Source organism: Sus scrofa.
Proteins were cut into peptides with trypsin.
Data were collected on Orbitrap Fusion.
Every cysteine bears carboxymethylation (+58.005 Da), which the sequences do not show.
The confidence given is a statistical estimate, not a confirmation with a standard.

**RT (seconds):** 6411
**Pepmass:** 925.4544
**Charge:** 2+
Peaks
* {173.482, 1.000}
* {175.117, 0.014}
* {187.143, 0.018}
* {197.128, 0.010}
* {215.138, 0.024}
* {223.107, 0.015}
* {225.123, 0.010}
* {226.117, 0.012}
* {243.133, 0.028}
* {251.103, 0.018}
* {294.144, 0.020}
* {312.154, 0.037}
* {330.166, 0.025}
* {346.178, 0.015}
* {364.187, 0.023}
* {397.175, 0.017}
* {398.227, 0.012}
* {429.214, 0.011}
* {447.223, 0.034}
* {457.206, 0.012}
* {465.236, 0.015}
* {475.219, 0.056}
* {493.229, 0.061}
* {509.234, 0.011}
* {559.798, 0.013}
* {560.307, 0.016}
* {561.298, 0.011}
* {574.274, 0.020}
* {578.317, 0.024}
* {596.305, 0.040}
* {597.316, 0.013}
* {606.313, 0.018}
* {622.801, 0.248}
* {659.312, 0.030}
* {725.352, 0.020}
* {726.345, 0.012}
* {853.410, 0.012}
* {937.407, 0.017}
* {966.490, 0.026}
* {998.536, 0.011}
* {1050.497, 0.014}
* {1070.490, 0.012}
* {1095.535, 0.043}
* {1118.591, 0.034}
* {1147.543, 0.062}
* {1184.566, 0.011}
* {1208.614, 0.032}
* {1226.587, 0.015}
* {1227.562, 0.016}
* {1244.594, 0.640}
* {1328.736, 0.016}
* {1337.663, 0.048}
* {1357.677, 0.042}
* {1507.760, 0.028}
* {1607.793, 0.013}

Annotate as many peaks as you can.
y1 175.117
y5 659.312
y7 937.407
y8 1050.497
y9 1147.543
y9(2+) 574.274
y10 1244.594
y10(2+) 622.801
y11 1357.677
b2 243.133
b3 330.166
b4 493.229
b5 606.313
y10-18 1226.587
y10-17 1227.562
b2-18 225.123
b3-18 312.154
b4-18 475.219
a2 215.138
a4 465.236
a5 578.317
int. SY-28 223.107
int. SY 251.103
int. LSY-18 346.178
int. LSY 364.187

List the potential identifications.
ELSYLPPLYDYSAYR - secure, 99%